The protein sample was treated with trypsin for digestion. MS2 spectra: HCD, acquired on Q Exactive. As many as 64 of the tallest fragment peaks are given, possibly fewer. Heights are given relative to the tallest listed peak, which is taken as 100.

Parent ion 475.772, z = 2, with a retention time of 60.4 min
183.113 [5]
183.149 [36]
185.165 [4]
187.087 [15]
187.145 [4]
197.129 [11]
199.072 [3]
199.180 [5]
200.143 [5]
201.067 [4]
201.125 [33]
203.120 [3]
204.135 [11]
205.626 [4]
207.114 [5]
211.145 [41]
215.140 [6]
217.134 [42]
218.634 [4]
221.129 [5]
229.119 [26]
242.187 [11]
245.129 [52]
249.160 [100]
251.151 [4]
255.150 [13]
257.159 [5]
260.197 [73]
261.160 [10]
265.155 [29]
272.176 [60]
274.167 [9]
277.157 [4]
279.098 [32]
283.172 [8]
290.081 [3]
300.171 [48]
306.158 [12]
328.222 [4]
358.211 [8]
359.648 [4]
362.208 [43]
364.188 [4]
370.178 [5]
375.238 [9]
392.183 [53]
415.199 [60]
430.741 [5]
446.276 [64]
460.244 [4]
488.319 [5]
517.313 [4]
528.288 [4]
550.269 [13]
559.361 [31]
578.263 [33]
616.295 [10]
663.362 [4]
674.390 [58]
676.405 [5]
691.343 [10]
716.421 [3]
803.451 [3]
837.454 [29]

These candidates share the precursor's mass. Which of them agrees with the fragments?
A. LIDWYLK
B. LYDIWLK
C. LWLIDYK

B

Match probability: 95%
Explained peaks: 260.197 y(2); 446.276 y(3); 559.361 y(4); 674.390 y(5); 837.454 y(6); 277.157 b(2); 392.183 b(3); 691.343 b(5); 242.187 y(2)-H2O; 249.160 a(2); 364.188 a(3); 415.199 int. DIW; 578.263 int. YDIW